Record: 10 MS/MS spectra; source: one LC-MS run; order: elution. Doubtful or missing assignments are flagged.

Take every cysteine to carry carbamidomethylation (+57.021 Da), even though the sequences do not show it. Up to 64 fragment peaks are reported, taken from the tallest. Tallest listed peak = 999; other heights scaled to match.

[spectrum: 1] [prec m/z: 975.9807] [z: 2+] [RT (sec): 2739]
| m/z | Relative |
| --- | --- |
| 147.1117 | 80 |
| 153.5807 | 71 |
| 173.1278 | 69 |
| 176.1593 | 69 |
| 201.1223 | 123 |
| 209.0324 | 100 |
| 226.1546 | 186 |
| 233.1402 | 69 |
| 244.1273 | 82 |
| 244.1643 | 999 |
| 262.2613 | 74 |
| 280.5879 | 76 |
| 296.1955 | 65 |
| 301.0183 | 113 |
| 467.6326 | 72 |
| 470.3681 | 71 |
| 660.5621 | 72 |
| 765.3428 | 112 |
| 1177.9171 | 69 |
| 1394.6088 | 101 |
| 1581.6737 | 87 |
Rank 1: VTIDKDNSTIVEGYGDPK
Conf.: 60%
Peak annotations:
  147.1117 y1
  244.1643 y2
  765.3428 y7
  201.1223 b2
  226.1546 y2-H2O
  296.1955 b3-H2O
  173.1278 a2
  244.1273 int(DK)

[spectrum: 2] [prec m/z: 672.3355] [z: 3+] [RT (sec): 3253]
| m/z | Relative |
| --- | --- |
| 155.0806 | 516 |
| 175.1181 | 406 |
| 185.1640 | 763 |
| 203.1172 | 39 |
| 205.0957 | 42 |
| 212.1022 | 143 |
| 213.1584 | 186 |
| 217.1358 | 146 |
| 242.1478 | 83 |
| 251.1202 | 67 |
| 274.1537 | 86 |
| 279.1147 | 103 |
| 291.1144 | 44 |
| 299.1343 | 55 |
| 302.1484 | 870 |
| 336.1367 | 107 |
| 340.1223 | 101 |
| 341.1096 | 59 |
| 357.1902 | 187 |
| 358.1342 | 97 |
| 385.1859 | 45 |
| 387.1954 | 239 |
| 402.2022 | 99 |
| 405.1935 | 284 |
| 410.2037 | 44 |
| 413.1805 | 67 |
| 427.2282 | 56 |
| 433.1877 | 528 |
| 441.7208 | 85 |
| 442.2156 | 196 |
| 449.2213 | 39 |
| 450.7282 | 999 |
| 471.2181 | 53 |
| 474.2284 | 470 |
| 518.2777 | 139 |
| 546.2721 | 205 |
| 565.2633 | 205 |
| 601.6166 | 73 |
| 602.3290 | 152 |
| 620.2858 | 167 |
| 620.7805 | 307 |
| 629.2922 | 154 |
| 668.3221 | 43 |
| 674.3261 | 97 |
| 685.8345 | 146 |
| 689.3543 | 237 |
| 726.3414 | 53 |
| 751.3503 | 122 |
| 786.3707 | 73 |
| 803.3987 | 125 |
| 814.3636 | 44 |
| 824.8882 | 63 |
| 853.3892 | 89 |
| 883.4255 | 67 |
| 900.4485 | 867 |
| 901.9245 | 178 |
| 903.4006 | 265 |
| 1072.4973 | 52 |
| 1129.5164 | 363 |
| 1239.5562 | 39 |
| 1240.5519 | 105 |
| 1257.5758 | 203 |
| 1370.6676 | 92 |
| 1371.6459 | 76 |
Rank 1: VIPGFMIQGGDPNSKSPDR
Conf.: 99%
Peak annotations:
  175.1181 y1
  387.1954 y3
  474.2284 y4
  602.3290 y5
  689.3543 y6
  803.3987 y7
  402.2022 y7 2+
  900.4485 y8
  450.7282 y8 2+
  1072.4973 y10
  1129.5164 y11
  565.2633 y11 2+
  1257.5758 y12
  629.2922 y12 2+
  1370.6676 y13
  685.8345 y13 2+
  751.3503 y14 2+
  824.8882 y15 2+
  901.9245 y17 2+
  601.6166 y17 3+
  213.1584 b2
  786.3707 y7-NH3
  883.4255 y8-NH3
  441.7208 y8-H2O 2+
  442.2156 y8-NH3 2+
  1239.5562 y12-H2O
  1240.5519 y12-NH3
  620.2858 y12-H2O 2+
  620.7805 y12-NH3 2+
  185.1640 a2
  155.0806 int(PG)
  205.0957 int(GF)
  212.1022 int(PN)
  242.1478 int(IQ)
  251.1202 int(FM-CO)
  279.1147 int(FM)
  299.1343 int(PNS)
  302.1484 int(PGF)
  336.1367 int(GFM)
  358.1342 int(QGGD)
  427.2282 int(PNSK)
  433.1877 int(PGFM)
  449.2213 int(GFMI)
  546.2721 int(PGFMI)
  674.3261 int(PGFMIQ)

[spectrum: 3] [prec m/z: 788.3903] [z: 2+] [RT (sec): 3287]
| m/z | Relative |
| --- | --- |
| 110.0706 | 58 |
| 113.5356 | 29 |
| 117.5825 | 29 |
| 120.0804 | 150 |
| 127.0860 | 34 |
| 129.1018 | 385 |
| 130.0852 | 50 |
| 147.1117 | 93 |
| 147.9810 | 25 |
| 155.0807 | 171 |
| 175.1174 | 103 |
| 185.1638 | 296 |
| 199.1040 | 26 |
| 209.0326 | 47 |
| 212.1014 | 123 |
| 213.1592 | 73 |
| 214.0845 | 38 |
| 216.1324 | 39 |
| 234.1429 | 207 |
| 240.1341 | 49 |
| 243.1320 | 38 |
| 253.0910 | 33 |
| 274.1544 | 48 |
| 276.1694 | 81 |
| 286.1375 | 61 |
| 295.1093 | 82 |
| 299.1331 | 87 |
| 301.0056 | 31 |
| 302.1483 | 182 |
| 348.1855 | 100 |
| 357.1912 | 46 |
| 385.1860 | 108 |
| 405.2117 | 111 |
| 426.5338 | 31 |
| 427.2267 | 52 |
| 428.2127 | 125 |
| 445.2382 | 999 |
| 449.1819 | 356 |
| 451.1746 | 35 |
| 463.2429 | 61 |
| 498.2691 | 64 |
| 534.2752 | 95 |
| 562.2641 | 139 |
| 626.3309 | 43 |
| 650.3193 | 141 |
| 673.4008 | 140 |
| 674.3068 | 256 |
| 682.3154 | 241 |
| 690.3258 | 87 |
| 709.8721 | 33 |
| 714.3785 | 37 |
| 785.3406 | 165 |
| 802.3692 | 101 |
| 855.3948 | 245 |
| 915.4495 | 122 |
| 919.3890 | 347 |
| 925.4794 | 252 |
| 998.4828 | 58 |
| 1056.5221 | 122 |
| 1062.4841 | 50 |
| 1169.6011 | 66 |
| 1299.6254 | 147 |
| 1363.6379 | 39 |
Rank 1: VIPGFM[Oxidation]IQGGDPNSK
Conf.: 99%
Peak annotations:
  147.1117 y1
  234.1429 y2
  348.1855 y3
  445.2382 y4
  674.3068 y7
  802.3692 y8
  915.4495 y9
  1062.4841 y10
  682.3154 y13 2+
  213.1592 b2
  129.1018 y1-H2O
  130.0852 y1-NH3
  216.1324 y2-H2O
  427.2267 y4-H2O
  428.2127 y4-NH3
  785.3406 y8-NH3
  998.4828 y10-CH4SO
  1299.6254 y13-CH4SO
  650.3193 y13-CH4SO 2+
  185.1638 a2
  127.0860 int(PG-CO)
  155.0807 int(PG)
  212.1014 int(PN)
  295.1093 int(FM[Oxidation])
  299.1331 int(PNS)
  302.1483 int(PGF)
  449.1819 int(PGFM[Oxidation])
  562.2641 int(PGFM[Oxidation]I)
  690.3258 int(PGFM[Oxidation]IQ)
  120.0804 imm F

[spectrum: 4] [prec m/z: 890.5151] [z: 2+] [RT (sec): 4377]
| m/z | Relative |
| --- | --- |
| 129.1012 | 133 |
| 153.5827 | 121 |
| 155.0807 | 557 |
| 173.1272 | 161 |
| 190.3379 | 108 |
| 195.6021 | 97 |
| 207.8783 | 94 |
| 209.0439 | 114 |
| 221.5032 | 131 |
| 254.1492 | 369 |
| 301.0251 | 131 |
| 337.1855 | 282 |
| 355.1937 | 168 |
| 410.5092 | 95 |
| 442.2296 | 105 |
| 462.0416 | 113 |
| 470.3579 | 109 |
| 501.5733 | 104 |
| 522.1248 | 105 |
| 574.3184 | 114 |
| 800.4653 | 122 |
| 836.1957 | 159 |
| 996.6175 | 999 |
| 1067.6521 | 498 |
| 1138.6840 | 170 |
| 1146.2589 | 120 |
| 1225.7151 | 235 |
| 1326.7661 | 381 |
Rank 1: TVPGVTSAAPVILQTAVR
Conf.: 90%
Peak annotations:
  574.3184 y5
  996.6175 y9
  1067.6521 y10
  1138.6840 y11
  1225.7151 y12
  1326.7661 y13
  355.1937 b4
  337.1855 b4-H2O
  173.1272 a2
  155.0807 int(PG)
  254.1492 int(VPG)
  442.2296 int(PGVTS)

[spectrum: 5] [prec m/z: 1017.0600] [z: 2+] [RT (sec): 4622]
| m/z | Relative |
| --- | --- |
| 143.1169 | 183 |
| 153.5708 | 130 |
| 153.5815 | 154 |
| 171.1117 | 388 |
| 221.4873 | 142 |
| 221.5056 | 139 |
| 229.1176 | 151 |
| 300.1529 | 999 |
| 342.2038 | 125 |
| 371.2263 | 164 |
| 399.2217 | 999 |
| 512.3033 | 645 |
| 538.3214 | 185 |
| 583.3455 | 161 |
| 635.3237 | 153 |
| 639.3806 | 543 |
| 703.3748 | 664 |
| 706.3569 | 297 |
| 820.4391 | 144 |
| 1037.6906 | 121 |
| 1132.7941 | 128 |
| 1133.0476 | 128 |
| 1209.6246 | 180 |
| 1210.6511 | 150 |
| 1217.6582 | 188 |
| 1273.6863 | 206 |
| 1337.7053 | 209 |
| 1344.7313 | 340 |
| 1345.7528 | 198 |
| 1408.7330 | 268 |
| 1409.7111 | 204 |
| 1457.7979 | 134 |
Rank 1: GIEVIIAGAGGAAHLPGM[Oxidation]LAAK
Conf.: 90%
Peak annotations:
  703.3748 y7
  1209.6246 y13
  1337.7053 y15
  1408.7330 y16
  171.1117 b2
  300.1529 b3
  399.2217 b4
  512.3033 b5
  1217.6582 b14
  639.3806 y7-CH4SO
  1273.6863 y15-CH4SO
  1344.7313 y16-CH4SO
  143.1169 a2
  371.2263 a4
  229.1176 int(EV)

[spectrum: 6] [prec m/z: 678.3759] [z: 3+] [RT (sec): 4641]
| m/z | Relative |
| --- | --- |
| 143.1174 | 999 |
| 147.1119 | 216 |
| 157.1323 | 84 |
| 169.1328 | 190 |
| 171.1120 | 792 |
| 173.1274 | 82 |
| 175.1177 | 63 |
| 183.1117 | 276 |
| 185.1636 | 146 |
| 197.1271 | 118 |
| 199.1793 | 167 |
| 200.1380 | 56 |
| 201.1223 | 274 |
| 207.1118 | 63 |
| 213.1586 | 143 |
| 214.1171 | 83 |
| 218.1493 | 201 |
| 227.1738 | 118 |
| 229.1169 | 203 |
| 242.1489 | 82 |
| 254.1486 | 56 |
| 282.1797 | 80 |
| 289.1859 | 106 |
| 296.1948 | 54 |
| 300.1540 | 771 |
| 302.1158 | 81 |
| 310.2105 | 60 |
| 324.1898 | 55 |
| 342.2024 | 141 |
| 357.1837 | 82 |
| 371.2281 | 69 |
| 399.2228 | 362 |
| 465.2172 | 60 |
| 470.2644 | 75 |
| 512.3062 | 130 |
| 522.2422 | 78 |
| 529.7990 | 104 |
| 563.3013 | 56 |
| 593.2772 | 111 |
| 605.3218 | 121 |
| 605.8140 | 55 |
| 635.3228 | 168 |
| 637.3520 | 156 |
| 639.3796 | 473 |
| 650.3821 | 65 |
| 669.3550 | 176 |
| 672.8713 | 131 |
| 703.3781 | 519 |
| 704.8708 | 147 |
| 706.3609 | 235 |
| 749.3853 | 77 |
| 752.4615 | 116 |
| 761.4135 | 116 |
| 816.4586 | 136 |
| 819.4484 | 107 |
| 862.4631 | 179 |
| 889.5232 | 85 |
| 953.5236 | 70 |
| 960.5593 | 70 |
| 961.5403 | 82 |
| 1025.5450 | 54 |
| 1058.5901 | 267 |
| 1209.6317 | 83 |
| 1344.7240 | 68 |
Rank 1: GIEVIIAGAGGAAHLPGM[Oxidation]LAAK
Conf.: 99%
Peak annotations:
  147.1119 y1
  218.1493 y2
  289.1859 y3
  703.3781 y7
  816.4586 y8
  953.5236 y9
  1209.6317 y13
  605.3218 y13 2+
  669.3550 y15 2+
  704.8708 y16 2+
  761.4135 y17 2+
  171.1120 b2
  300.1540 b3
  399.2228 b4
  512.3062 b5
  200.1380 y2-H2O
  201.1223 y2-NH3
  639.3796 y7-CH4SO
  752.4615 y8-CH4SO
  889.5232 y9-CH4SO
  960.5593 y10-CH4SO
  637.3520 y15-CH4SO 2+
  672.8713 y16-CH4SO 2+
  143.1174 a2
  371.2281 a4
  185.1636 int(VI-CO)
  199.1793 int(II-CO)
  213.1586 int(VI)
  227.1738 int(II)
  229.1169 int(EV)
  242.1489 int(IAG)
  302.1158 int(PGM[Oxidation])
  324.1898 int(IEV-H2O)
  342.2024 int(IEV)

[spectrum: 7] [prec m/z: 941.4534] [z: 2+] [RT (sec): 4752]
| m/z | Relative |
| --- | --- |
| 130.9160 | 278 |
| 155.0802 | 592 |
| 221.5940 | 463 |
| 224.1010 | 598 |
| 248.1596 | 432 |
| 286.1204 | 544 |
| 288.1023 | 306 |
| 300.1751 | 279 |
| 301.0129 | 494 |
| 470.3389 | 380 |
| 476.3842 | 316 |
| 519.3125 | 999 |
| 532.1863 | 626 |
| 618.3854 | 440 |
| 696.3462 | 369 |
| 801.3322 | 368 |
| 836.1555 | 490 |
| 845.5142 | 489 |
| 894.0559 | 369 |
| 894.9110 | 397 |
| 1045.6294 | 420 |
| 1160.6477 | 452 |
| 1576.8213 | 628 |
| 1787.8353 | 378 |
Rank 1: ASM[Oxidation]PGMMDTVLNVGLTTK
Conf.: 90%
Peak annotations:
  248.1596 y2
  519.3125 y5
  618.3854 y6
  845.5142 y8
  1045.6294 y10
  1160.6477 y11
  1576.8213 y15
  288.1023 b3-H2O

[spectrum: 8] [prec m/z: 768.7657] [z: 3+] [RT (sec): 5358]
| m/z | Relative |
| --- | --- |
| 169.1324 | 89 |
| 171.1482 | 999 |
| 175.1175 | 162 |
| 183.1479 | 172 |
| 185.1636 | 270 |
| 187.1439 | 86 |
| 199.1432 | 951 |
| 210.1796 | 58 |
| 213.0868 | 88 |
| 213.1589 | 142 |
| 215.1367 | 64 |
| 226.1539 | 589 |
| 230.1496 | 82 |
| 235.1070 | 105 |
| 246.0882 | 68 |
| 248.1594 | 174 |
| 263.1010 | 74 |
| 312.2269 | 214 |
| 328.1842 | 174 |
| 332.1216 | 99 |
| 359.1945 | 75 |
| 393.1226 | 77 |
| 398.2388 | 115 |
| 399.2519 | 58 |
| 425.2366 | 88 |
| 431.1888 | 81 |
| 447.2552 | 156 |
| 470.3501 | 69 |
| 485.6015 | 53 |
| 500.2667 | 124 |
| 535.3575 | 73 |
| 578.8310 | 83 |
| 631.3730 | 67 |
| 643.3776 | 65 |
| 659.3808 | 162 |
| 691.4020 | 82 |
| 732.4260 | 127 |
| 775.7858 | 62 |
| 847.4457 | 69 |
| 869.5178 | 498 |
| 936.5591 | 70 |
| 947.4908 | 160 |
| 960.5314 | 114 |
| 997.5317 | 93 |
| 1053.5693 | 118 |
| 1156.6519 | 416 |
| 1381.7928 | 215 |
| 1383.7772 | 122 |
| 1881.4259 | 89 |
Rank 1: VVIVDFSYPKPVLDTLAAQTK
Conf.: 99%
Peak annotations:
  248.1594 y2
  447.2552 y4
  631.3730 y6
  732.4260 y7
  847.4457 y8
  960.5314 y9
  1156.6519 y11
  578.8310 y11 2+
  1381.7928 y13
  691.4020 y13 2+
  947.4908 y17 2+
  1053.5693 y19 2+
  199.1432 b2
  312.2269 b3
  230.1496 y2-H2O
  359.1945 y3-NH3
  171.1482 a2
  185.1636 int(VI-CO)
  187.1439 int(TL-CO)
  213.1589 int(VI)
  215.1367 int(TL)
  226.1539 int(PK)
  235.1070 int(FS)
  263.1010 int(DF)
  328.1842 int(IVD)
  425.2366 int(PVLD)
  535.3575 int(PKPVL)

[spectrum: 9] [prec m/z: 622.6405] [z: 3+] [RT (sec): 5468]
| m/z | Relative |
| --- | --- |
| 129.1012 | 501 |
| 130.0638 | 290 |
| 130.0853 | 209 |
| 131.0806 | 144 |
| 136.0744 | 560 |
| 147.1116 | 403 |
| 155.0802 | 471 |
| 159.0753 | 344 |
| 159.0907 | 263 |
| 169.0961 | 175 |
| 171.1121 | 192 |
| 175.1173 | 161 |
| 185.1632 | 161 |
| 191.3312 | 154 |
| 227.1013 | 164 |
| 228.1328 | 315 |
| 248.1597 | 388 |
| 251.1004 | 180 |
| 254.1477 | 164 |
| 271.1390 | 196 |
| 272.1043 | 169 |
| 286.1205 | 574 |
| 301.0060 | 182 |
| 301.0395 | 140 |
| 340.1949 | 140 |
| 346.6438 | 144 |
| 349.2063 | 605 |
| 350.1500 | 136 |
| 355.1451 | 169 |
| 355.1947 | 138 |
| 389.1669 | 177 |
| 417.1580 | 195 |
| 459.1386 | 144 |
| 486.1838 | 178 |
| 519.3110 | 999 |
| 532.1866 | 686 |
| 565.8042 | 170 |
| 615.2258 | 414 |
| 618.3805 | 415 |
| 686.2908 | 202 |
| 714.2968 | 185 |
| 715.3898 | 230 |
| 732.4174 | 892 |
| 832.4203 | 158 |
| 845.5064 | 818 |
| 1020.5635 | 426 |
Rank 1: ASMPGMMDTVLNVGLTTK
Conf.: 90%
Peak annotations:
  147.1116 y1
  248.1597 y2
  349.2063 y3
  519.3110 y5
  618.3805 y6
  732.4174 y7
  845.5064 y8
  159.0753 b2
  129.1012 y1-H2O
  130.0853 y1-NH3
  715.3898 y7-NH3
  272.1043 b3-H2O
  131.0806 a2
  271.1390 int(NVG)
  286.1205 int(MPG)
  417.1580 int(MPGM)
  532.1866 int(PGMMD)

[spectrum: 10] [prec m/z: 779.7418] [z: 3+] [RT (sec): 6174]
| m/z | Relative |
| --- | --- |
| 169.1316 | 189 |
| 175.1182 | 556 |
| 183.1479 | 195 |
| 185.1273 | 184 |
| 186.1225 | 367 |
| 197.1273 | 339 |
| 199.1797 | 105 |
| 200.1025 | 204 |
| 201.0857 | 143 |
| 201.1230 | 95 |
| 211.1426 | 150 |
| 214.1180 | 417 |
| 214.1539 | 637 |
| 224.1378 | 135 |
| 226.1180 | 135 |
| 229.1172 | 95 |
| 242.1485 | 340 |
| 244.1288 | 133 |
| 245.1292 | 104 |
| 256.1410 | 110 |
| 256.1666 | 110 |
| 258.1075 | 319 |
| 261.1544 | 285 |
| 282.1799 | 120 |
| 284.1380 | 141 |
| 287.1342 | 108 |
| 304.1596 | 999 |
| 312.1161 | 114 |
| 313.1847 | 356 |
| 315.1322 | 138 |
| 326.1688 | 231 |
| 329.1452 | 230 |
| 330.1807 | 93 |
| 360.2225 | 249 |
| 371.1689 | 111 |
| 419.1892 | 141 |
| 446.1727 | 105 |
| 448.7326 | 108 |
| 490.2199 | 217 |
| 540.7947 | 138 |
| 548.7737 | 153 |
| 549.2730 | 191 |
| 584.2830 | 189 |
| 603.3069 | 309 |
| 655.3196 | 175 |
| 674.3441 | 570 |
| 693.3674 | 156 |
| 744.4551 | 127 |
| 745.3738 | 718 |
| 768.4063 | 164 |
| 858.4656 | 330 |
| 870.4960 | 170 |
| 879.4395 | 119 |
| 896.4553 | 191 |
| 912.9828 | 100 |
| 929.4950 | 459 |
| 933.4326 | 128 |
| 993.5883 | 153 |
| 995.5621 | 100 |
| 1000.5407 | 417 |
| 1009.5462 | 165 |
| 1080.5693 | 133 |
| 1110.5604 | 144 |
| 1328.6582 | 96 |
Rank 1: QIPWSVNALAQEAALAALADER
Conf.: 99%
Peak annotations:
  175.1182 y1
  304.1596 y2
  419.1892 y3
  490.2199 y4
  603.3069 y5
  674.3441 y6
  745.3738 y7
  858.4656 y8
  929.4950 y9
  1000.5407 y10
  1328.6582 y13
  242.1485 b2
  896.4553 b8
  1009.5462 b9
  1080.5693 b10
  287.1342 y2-NH3
  224.1378 b2-H2O
  693.3674 b6-H2O
  879.4395 b8-NH3
  214.1539 a2
  183.1479 int(IP-CO)
  185.1273 int(AL)
  186.1225 int(VN-CO)
  200.1025 int(AQ)
  201.0857 int(EA)
  211.1426 int(IP)
  214.1180 int(VN)
  256.1410 int(PW-CO)
  258.1075 int(QE)
  284.1380 int(PW)
  313.1847 int(LAQ)
  329.1452 int(AQE)
  371.1689 int(PWS)
  584.2830 int(PWSVN)
  655.3196 int(PWSVNA)

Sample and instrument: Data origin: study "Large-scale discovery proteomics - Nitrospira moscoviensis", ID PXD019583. The sample analysed here came from Nitrospira moscoviensis. Sample conditions: run type: fraction series; strain: M-1; genome: NZ_CP011801.1; material: cells; medium: NOB mineral salts medium with nitrite; setting: membrane bioreactor, steady state; extract: soluble protein fraction, high pH reversed-phase fractionated; fraction: high pH fraction 7. Protein digestion was performed with trypsin. Spectrometer: Q Exactive.